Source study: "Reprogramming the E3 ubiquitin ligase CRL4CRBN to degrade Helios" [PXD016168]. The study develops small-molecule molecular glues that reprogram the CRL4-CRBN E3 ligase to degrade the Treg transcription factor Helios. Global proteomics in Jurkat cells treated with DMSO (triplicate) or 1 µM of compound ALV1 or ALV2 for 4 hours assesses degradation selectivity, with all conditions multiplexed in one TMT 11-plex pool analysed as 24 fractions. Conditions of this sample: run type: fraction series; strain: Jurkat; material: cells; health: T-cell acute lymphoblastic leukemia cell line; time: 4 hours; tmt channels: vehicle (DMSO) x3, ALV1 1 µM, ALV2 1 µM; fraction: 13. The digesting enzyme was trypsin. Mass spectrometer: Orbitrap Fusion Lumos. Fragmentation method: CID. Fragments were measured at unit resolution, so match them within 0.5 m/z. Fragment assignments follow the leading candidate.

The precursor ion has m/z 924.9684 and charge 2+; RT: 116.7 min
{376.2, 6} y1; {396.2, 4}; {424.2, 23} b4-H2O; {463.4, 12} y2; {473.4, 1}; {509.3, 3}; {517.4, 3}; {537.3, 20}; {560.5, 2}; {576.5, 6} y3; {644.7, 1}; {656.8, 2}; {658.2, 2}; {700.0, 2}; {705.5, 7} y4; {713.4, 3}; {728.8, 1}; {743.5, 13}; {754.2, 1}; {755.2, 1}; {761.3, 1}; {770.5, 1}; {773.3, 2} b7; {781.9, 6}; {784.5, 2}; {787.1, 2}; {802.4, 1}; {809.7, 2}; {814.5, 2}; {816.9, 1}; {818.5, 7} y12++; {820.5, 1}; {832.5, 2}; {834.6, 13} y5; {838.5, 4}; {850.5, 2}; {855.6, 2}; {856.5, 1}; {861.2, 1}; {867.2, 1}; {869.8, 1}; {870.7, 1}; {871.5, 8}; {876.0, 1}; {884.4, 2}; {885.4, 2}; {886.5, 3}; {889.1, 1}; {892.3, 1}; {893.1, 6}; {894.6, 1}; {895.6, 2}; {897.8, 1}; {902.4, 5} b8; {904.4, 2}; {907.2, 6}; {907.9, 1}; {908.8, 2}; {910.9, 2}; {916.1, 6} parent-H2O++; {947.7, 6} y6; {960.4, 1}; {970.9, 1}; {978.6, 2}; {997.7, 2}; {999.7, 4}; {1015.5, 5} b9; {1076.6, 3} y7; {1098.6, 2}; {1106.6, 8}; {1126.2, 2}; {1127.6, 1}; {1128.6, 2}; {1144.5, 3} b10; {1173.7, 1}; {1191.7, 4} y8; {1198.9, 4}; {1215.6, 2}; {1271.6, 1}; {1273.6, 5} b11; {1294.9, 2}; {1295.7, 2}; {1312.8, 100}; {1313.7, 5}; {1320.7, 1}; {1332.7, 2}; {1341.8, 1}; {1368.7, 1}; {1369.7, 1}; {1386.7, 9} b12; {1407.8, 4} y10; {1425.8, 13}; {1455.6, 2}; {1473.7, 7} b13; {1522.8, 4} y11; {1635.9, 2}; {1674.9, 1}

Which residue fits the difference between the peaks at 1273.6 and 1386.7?
The gap is 113.1, which matches leucine or isoleucine (L/I), residue mass 113.1.

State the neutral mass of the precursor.
Mass (neutral) 1847.922 Da, computed as (m/z − 1.00728) × 2.

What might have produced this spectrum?
NVLDSEDEIEELSK[TMT6plex]
Confidence: almost certain, 99%

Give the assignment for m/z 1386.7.
The annotation at m/z 1386.7 is b12, which stands for the first 12 residues (NVLDSEDEIEEL), charge 1+.

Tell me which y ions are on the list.
y1, y2, y3, y4, y5, y6, y7, y8, y10, y11 and y12.

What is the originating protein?
Chitinase domain-containing protein 1 (CHID1, Q9BWS9), residues 162 to 175.

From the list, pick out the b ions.
b7, b8, b9, b10, b11, b12 and b13.